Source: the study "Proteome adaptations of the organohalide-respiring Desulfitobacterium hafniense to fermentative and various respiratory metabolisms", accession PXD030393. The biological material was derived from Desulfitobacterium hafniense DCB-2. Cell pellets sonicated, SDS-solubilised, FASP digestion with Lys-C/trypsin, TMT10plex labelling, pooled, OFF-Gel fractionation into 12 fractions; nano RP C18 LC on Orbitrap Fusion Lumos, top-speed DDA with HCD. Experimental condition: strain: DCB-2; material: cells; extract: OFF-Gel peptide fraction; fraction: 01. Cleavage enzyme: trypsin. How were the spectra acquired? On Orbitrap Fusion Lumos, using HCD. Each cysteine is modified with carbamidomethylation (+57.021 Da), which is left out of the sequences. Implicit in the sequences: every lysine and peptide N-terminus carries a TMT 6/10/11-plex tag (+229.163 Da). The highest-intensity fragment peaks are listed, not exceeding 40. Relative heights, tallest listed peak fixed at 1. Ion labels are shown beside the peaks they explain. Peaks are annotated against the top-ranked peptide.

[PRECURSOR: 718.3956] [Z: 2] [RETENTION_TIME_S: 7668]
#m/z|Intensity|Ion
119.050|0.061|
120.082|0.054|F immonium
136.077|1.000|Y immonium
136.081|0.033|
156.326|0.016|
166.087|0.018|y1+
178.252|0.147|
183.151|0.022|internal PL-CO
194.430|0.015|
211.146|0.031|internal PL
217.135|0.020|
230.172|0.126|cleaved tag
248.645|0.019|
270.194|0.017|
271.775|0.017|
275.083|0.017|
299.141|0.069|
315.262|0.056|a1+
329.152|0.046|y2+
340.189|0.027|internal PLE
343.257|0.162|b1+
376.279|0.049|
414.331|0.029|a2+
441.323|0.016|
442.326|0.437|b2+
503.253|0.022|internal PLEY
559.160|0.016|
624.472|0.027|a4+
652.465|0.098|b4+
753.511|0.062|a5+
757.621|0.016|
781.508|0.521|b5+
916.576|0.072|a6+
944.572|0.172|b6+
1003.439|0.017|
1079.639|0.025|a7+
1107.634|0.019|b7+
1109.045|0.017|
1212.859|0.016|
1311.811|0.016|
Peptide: IVPLEYYYF, almost certain, 99%
Modifications: only the fixed ones
Molecular formula: C71[13C]4H103N10[15N]O17
Bonds covered: 7 of 8
Source protein: DEAD/DEAH box helicase domain protein (Dhaf_3073, B8G035)
Precursor neutral mass: 1434.777 Da
Peptide ends: one end was not made by the enzyme
Residues whose order the peaks leave open: P3-L4